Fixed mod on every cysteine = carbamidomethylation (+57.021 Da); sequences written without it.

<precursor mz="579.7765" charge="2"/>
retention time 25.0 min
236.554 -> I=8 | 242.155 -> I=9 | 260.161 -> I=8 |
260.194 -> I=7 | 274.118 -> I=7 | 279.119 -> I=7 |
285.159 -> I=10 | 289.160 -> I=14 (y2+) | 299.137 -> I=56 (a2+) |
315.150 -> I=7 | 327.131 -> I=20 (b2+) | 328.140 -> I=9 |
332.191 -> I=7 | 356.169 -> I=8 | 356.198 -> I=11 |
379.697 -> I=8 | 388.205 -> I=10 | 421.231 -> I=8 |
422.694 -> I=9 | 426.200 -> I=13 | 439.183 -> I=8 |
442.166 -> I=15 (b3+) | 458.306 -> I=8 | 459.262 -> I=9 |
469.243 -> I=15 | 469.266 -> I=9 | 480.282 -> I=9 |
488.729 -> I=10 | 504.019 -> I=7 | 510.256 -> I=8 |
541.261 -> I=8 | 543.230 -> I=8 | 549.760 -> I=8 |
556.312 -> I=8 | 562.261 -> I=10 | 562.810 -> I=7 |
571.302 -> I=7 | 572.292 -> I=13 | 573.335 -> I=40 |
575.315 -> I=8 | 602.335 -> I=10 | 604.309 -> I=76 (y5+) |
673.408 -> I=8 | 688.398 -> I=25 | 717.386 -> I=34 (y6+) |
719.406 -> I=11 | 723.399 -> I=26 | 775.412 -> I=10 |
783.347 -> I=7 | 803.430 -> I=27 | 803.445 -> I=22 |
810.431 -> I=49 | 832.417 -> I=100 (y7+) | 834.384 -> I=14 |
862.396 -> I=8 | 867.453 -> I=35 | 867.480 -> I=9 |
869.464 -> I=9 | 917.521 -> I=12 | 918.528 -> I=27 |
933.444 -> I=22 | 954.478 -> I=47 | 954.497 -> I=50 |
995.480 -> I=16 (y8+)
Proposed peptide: YYDLSVENR
Assignment confidence: almost certain
Elemental formula: C51H75N13O18
Bonds covered: 5 of 8
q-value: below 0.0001
Species: Brucella abortus
Measured neutral mass: 1157.538 Da
Another precursor seems to contribute: GFSGSTAAYGLK/2 at m/z 579.79, with 480.282 = y4+, 723.399 = y7+, 810.431 = y8+, 867.453 = y9+

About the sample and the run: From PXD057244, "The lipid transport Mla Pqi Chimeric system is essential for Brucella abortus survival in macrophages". Taxonomy: Brucella abortus. Enzyme: trypsin. The instrument in this experiment was timsTOF Pro.